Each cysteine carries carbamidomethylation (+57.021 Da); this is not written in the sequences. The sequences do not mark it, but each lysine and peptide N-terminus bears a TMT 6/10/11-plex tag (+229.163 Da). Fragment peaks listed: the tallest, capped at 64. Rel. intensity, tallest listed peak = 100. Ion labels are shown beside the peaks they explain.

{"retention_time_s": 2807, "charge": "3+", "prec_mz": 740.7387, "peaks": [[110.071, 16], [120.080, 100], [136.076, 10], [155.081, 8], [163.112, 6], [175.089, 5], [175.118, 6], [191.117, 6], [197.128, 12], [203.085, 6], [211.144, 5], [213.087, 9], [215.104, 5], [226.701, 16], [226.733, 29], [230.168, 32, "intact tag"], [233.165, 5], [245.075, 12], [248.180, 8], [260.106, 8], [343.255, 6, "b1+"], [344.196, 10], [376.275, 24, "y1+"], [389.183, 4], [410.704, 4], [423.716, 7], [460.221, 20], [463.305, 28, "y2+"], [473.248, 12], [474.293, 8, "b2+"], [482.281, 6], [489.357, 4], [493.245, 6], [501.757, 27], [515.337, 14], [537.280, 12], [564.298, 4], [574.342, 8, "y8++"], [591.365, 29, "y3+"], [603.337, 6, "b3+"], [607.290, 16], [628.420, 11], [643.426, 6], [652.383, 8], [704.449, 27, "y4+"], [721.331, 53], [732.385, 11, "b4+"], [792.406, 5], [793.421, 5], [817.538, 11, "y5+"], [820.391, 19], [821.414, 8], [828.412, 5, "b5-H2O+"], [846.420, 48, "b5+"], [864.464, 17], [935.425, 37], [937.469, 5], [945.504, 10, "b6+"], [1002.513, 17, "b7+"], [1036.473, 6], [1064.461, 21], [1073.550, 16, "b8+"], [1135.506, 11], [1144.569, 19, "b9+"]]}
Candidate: LMEENVGAAMQLLQSK, almost certain
Modifications: only the fixed ones
Formula: C90[13C]8H168N22[15N]2O29S2
Calculated mass: 2219.2060 Da
Mass error: -5.3 ppm
Intensity explained: 33%
Cleavages seen: 14 of 15
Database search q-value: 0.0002
Precursor neutral mass: 2219.194 Da

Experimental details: The biological material was derived from Arabidopsis thaliana. Experimental condition: material: whole seedlings. For digestion, trypsin was used. For these measurements the instrument was Q Exactive and fragmentation was done by HCD.